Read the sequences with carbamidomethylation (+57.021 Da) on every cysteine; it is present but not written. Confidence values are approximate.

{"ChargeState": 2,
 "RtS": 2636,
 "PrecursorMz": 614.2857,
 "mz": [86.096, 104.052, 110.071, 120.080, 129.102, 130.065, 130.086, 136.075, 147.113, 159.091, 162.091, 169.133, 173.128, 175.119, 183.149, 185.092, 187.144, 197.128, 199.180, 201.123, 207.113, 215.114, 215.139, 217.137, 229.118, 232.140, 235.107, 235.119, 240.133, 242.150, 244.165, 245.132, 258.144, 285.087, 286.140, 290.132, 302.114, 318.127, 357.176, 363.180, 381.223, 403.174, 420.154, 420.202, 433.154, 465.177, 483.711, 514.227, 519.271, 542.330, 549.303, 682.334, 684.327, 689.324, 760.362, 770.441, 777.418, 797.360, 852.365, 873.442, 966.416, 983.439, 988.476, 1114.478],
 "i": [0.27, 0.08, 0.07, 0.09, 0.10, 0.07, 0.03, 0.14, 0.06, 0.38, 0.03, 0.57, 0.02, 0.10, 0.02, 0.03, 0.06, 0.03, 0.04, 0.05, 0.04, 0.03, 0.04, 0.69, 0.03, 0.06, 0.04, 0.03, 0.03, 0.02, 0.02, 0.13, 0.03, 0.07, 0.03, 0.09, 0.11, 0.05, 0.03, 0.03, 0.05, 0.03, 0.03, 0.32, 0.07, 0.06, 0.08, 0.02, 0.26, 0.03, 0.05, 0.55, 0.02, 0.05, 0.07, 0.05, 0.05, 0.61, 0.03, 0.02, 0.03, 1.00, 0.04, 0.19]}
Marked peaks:
175.119,y1+ +R
232.140,y2+ +G
363.180,y3+ +M
420.202,y4+ +G
519.271,y5+ +V
682.334,y6+ +Y
797.360,y7+ +D
983.439,y8+ +W
1114.478,y9+ +M
245.132,b2+ +IM
215.114,y2-NH3+
403.174,y4-NH3+
966.416,y8-NH3+
483.711,y8-NH3++
217.137,a2+
290.132,int. MW-CO
302.114,int. WD
318.127,int. MW
433.154,int. MWD
465.177,int. WDY
86.096,L/I immonium
104.052,M immonium
136.075,Y immonium
159.091,W immonium
Sequence: IMWDYVGMGR - confident, 99%
Mods: none; Chemical formula: C55H82N14O14S2; Precursor mass error: -0.6 ppm; Explained intensity: 71%; Backbone bonds with an ion: 9 of 9; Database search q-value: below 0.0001; From protein: succinate dehydrogenase (sdhA, A0A0S3UKA6); Taxon: Prevotella intermedia; Precursor neutral mass: 1226.557 Da; Order not fixed by the main ion series: none

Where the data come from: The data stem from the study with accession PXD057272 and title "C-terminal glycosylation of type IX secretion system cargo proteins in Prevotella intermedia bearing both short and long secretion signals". Species: Prevotella intermedia ATCC 25611 = DSM 20706. Digestion was done with trypsin. The measurements were made on Orbitrap Fusion Lumos.